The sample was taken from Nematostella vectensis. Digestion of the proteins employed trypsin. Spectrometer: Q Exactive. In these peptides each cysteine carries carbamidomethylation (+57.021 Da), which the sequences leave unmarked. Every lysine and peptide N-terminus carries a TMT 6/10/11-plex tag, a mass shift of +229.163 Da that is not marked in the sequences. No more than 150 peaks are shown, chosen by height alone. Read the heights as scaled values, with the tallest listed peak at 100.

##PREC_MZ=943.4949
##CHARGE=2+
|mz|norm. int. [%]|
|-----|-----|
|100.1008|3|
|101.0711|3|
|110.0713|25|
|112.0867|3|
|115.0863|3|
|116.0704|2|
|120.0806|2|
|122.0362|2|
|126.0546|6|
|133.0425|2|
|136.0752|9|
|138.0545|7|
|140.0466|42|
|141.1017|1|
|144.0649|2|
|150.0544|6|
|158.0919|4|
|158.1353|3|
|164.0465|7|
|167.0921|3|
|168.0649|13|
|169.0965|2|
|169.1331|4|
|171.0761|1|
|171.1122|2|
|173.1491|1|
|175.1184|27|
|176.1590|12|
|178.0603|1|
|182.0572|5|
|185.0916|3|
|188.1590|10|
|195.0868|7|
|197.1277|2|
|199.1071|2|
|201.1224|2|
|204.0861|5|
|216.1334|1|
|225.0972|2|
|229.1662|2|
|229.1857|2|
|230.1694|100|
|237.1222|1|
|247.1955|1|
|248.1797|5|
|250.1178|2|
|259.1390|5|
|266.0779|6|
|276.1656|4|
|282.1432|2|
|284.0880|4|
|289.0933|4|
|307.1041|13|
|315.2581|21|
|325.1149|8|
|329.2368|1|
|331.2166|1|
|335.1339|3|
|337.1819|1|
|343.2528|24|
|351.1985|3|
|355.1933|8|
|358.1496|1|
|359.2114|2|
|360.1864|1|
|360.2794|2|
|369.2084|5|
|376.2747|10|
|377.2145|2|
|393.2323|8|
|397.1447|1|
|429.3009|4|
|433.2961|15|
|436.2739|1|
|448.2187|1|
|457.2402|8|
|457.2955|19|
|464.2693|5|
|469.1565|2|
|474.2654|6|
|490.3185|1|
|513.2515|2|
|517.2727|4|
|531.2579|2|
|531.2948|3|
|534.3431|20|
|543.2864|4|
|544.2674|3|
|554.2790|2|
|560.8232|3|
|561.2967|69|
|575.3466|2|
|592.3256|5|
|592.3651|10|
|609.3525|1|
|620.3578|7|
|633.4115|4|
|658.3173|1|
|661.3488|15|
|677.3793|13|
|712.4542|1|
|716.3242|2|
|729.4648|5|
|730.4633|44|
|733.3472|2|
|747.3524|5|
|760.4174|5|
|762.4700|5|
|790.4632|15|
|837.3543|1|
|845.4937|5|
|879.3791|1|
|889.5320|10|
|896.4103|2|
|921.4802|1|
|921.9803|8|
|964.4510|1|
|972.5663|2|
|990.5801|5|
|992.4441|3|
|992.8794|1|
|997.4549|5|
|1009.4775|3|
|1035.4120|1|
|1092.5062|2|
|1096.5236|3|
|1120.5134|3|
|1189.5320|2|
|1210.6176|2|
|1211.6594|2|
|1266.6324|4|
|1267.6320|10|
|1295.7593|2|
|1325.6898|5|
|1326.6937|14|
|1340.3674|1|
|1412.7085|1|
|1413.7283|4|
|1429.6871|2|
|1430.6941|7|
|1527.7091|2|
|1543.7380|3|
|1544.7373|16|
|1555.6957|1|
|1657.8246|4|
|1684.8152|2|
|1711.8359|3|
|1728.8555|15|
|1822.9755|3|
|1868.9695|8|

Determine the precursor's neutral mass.
First m/z − 1.00728, then × 2: 1884.975 Da.

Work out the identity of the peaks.
175.1184 -> y_1, 276.1656 -> y_2, 377.2145 -> y_3, 474.2654 -> y_4, 561.2967 -> y_5, 733.3472 -> y_7, 896.4103 -> y_8, 997.4549 -> y_9, 1096.5236 -> y_10, 1266.6324 -> y_12, 1429.6871 -> y_13, 1543.7380 -> y_14, 343.2528 -> b_1, 457.2955 -> b_2, 620.3578 -> b_3, 677.3793 -> b_4, 790.4632 -> b_5, 889.5320 -> b_6, 990.5801 -> b_7, 1325.6898 -> b_10, 1412.7085 -> b_11, 158.0919 -> y_1-NH3, 259.1390 -> y_2-NH3, 360.1864 -> y_3-NH3, 457.2402 -> y_4-NH3, 543.2864 -> y_5-H2O, 544.2674 -> y_5-NH3, 658.3173 -> y_6-H2O, 716.3242 -> y_7-NH3, 879.3791 -> y_8-NH3, 972.5663 -> b_7-H2O, 315.2581 -> a_1, 429.3009 -> a_2, 592.3651 -> a_3, 762.4700 -> a_5, 335.1339 -> internal NYG, 448.2187 -> internal NYGL, 112.0867 -> immonium R-NH3, 136.0752 -> immonium Y, 230.1694 -> whole tag

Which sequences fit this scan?
1. INYGLVTYGDSPTTR (very high)

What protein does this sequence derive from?
VWFA domain-containing protein (NEMVEDRAFT_v1g207953, A7S7E3), residues 3173 to 3187.